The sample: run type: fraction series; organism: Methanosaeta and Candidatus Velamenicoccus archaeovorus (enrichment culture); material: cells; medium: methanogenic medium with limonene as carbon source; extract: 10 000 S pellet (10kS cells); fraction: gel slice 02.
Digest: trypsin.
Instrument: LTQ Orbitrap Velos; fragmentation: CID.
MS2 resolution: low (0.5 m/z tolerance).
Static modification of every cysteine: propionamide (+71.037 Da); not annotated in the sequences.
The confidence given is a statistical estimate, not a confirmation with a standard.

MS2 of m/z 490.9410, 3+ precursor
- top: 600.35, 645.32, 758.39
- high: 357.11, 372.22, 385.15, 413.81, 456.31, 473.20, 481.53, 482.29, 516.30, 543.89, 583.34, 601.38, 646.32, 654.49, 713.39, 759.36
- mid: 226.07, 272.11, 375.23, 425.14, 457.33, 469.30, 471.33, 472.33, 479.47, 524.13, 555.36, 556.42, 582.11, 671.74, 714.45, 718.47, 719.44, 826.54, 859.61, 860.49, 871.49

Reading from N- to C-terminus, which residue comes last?
Lysine, K.

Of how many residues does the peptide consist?
It has 12 residues.

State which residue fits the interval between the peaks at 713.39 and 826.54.
Between the peaks lies a gap of 113.15, matching leucine or isoleucine (L/I), for which the residue mass is 113.08.

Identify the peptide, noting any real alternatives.
RLDMELINNPKK
Assignment confidence: 99%

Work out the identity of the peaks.
372.22 y3; 385.15 b3; 413.81 y7^2; 469.30 y4-NH3 or y8-H2O^2; 516.30 b4; 543.89 y9^2; 583.34 y5-NH3; 600.35 y5; 645.32 b5; 646.32 b5 13C; 713.39 y6; 714.45 y6 13C; 758.39 b6; 759.36 b6 13C; 826.54 y7; 871.49 b7

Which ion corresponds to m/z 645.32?
The ion at m/z 645.32 is b5, corresponding to the first 5 residues (RLDME), charge 1+.